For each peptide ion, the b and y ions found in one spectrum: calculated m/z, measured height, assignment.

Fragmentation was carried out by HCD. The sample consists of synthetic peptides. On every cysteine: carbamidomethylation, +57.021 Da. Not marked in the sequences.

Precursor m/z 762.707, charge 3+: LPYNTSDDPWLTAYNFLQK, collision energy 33
147.113  0.13 <y1>
211.144  0.14 <b2>
268.166  0.07 <y4 2+>
275.171  0.19 <y2>
374.207  0.06 <b3>
388.255  0.19 <y3>
488.250  0.08 <b4>
535.324  0.14 <y4>
589.298  0.07 <b5>
649.367  0.26 <y5>
676.330  0.04 <b6>
791.357  0.13 <b7>
812.430  0.73 <y6>
883.467  0.48 <y7>
906.384  1.00 <b8>
984.515  0.99 <y8>
1003.437  0.20 <b9>
1097.599  0.30 <y9>
1189.516  0.35 <b10>
1283.678  0.04 <y10>

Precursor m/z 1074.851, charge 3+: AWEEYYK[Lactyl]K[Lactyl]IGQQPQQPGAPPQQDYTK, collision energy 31
147.113  0.03 <y1>
248.160  0.05 <y2>
258.124  0.27 <b2>
387.166  0.08 <b3>
411.224  0.17 <y3>
440.214  0.07 <y7 2+>
488.740  0.53 <y8 2+>
516.209  0.06 <b4>
526.251  0.10 <y4>
552.770  0.06 <y10 2+>
601.296  0.28 <y11 2+>
654.309  0.05 <y5>
665.325  0.01 <y12 2+>
679.272  0.06 <b5>
706.840  0.02 <b10 2+>
729.355  0.03 <y13 2+>
770.870  0.02 <b11 2+>
777.881  0.17 <y14 2+>
834.899  0.14 <b12 2+>
842.336  0.11 <b6>
879.421  0.13 <y7>
934.450  0.08 <y17 2+>
976.473  1.00 <y8>
1011.484  0.02 <b15 2+>
1042.452  0.04 <b7>
1047.510  0.02 <y9>
1104.532  0.28 <y10>
1124.039  0.02 <b18 2+>
1172.566  0.01 <b19 2+>
1201.585  0.75 <y11>
1221.092  0.03 <b20 2+>
1242.568  0.21 <b8>
1329.643  0.01 <y12>
1349.151  0.04 <b22 2+>
1355.652  0.08 <b9>
1412.673  0.03 <b10>
1418.693  0.03 <y23 2+>
1538.720  0.02 <b25 2+>
1540.732  0.03 <b11>
1554.755  0.12 <y14>
1668.790  0.04 <b12>

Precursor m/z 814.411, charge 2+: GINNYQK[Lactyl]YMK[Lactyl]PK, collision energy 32
147.113  0.53 <y1>
171.113  0.17 <b2>
244.166  1.00 <y2>
285.156  0.11 <b3>
444.282  0.39 <y3>
527.254  0.10 <b8 2+>
562.262  0.08 <b5>
575.322  0.12 <y4>
615.315  0.03 <y8 2+>
672.337  0.06 <y9 2+>
738.385  0.28 <y5>
890.437  0.03 <b7>
938.502  0.22 <y6>
1053.500  0.02 <b8>
1066.560  0.23 <y7>
1184.541  0.01 <b9>
1229.623  0.07 <y8>
1343.666  0.04 <y9>
1384.657  0.01 <b10>
1457.709  0.01 <y10>

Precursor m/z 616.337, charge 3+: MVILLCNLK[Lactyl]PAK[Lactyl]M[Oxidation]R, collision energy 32
175.119  0.40 <y1>
231.116  0.24 <b2>
322.154  0.02 <y2>
344.200  0.19 <b3>
345.684  0.24 <y5 2+>
445.742  0.01 <y6 2+>
457.284  0.23 <b4>
522.270  0.04 <y3>
570.368  0.03 <b5>
593.308  0.05 <y4>
690.360  1.00 <y5>
730.399  0.01 <b6>
890.476  0.05 <y6>
1003.560  0.02 <y7>
1117.603  0.01 <y8>

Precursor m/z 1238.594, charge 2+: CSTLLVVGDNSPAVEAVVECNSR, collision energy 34
175.119  0.23 <y1>
248.070  0.27 <b2>
262.151  0.09 <y2>
349.118  0.34 <b3>
462.202  0.43 <b4>
536.225  0.33 <y4>
575.286  0.40 <b5>
665.267  0.34 <y5>
674.354  0.24 <b6>
764.336  0.44 <y6>
863.404  0.22 <y7>
934.441  0.51 <y8>
1063.484  0.40 <y9>
1162.552  0.18 <y10>
1330.642  0.72 <y12>
1417.674  0.33 <y13>
1531.717  0.42 <y14>
1646.744  0.12 <y15>
1703.765  1.00 <y16>
1802.834  0.61 <y17>
1901.902  0.25 <y18>

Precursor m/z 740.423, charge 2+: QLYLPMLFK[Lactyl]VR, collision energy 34
175.119  0.07 <y1>
242.150  0.17 <b2>
274.187  0.01 <y2>
405.213  0.20 <b3>
474.303  0.02 <y3>
481.778  0.04 <y7 2+>
518.297  0.01 <b4>
621.372  0.06 <y4>
734.456  0.08 <y5>
865.496  0.06 <y6>
962.549  1.00 <y7>
1075.633  0.17 <y8>
1238.697  0.28 <y9>
1351.781  0.01 <y10>

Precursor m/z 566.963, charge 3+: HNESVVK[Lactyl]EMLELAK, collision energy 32
147.113  0.62 <y1>
218.150  0.49 <y2>
252.109  0.22 <b2>
331.234  0.32 <y3>
352.704  0.04 <y6 2+>
381.152  0.19 <b3>
460.277  0.09 <y4>
468.184  0.56 <b4>
517.284  0.30 <y8 2+>
566.818  0.05 <y9 2+>
573.361  0.39 <y5>
620.306  0.10 <b10 2+>
666.321  0.61 <b6>
704.401  0.33 <y6>
833.444  1.00 <y7>
866.437  0.14 <b7>
995.479  0.14 <b8>
1033.560  0.37 <y8>
1126.520  0.04 <b9>
1132.628  0.24 <y9>

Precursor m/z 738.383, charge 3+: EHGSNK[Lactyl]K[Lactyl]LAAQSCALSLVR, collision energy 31
175.119  1.00 <y1>
267.109  0.25 <b2>
274.187  0.16 <y2>
363.164  0.01 <b6 2+>
387.271  0.04 <y3>
463.222  0.62 <b7 2+>
474.303  0.62 <y4>
519.764  0.18 <b8 2+>
525.205  0.01 <b5>
552.795  0.09 <y10 2+>
555.283  0.30 <b9 2+>
587.388  0.31 <y5>
590.801  0.13 <b10 2+>
658.425  0.36 <y6>
698.347  0.04 <b12 2+>
725.321  0.45 <b6>
818.455  0.02 <y7>
901.993  0.02 <y15 2+>
913.939  0.39 <b16 2+>
925.437  0.31 <b7>
970.481  0.03 <b17 2+>
974.020  0.14 <y17 2+>
1033.546  0.29 <y9>
1038.521  0.25 <b8>
1104.583  0.07 <y10>
1109.559  0.23 <b9>
1180.596  0.21 <b10>